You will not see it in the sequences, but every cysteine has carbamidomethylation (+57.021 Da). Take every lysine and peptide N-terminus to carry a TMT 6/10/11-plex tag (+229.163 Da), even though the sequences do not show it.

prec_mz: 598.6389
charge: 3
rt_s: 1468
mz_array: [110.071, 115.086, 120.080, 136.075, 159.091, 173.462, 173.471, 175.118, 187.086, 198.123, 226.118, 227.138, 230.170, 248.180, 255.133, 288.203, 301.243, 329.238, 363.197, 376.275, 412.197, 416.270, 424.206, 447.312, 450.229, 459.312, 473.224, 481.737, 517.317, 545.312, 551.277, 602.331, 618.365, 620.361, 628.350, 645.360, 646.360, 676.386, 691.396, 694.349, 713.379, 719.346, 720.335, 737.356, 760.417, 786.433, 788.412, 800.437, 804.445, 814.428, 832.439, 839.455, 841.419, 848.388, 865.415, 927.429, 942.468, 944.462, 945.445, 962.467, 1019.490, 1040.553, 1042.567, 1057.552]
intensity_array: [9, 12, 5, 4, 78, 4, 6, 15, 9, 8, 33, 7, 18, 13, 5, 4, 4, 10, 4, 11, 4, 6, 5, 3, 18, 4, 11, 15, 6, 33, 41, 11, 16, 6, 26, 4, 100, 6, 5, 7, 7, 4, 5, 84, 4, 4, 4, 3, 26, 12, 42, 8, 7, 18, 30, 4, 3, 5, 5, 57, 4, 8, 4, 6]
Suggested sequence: VSETWPQWTSSTR [almost certain]
Modified residues: only the fixed ones
Formula: C77[13C]4H121N20[15N]O25
Precursor error: +0.1 ppm
Matched intensity: 79%
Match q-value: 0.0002
Protein match: Carboxylic ester hydrolase (CTHT_0020750, G0S3E7)
Location: 530-542
Order not shown by the fragments: S11-T12
Ion assignments:
  159.091 Imm-W
  175.118 y1
  198.123 internal-PQ-28
  226.118 internal-PQ
  230.170 cleaved tag
  301.243 a1
  329.238 b1
  363.197 y3
  412.197 internal-WPQ
  416.270 b2
  424.206 y7-18^2
  450.229 y4
  473.224 y8-17^2
  481.737 y8^2
  517.317 a3
  545.312 b3
  551.277 y5
  618.365 a4
  628.350 b4-18
  646.360 b4
  719.346 y6-18
  720.335 y6-17
  737.356 y6
  804.445 a5
  814.428 b5-18
  832.439 b5
  848.388 y7-17
  865.415 y7
  944.462 y8-18
  945.445 y8-17
  962.467 y8
  1057.552 b7

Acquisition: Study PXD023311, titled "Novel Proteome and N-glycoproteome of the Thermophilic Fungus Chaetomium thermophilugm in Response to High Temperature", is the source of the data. Derived from Thermochaetoides thermophila. Sample conditions: strain: CGMCC 3.17990; material: mycelium; medium: CCM medium; time: 3 days growth; temperature: 30, 50 and 55 °C mixed in one TMT set; fraction: 14. The protease used was trypsin. Spectra from Q Exactive Plus, fragmentation method HCD.